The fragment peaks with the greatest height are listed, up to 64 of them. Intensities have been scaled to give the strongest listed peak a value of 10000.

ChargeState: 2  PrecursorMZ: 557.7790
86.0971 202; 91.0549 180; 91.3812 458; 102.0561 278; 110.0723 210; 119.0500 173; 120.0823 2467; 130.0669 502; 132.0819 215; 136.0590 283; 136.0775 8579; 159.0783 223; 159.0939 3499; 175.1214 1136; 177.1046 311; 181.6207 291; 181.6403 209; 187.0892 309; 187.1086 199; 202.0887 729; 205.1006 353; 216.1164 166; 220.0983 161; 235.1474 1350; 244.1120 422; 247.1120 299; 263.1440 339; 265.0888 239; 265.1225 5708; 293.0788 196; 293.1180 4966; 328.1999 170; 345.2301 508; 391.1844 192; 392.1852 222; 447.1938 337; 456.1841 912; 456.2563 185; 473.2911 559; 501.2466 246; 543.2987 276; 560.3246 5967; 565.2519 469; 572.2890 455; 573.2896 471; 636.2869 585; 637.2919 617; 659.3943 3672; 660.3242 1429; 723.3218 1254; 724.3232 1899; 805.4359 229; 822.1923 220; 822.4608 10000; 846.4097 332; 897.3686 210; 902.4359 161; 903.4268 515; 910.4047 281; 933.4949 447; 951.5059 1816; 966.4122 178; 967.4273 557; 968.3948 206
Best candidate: YEYVSQGLR
Reliability: 0.99
Modified residues: none; Formula: C50H75N13O16; Intensity explained: 67%; Bonds covered: 7 of 8; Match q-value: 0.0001; Neutral mass: 1113.543 Da
Fragment annotation:
- 822.46: y7
- 136.08: Y immonium
- 560.32: y5
- 265.12: a2
- 293.12: b2
- 659.39: y6
- 951.51: y8
- 235.15: int. YV-CO
- 175.12: y1
- 456.18: b3
- 473.29: y4
- 345.23: y3
- 933.49: y8-H2O
- 263.14: int. YV
- 102.06: E immonium
- 543.30: y5-NH3
- 805.44: y7-NH3
- 392.19: int. EYV
- 86.10: L/I immonium
- 328.20: y3-NH3

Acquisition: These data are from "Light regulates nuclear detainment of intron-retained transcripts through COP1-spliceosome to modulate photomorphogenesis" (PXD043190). The sample under study is from Arabidopsis thaliana. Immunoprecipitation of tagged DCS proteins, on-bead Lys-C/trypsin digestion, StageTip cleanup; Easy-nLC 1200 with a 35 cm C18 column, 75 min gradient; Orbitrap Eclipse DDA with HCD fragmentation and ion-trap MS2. Sample conditions: genotype: DCS3 overexpression (HA tag); treatment: immunoprecipitation bait DCS3 (HA tag). Protease: trypsin. Ion dissociation was performed by HCD.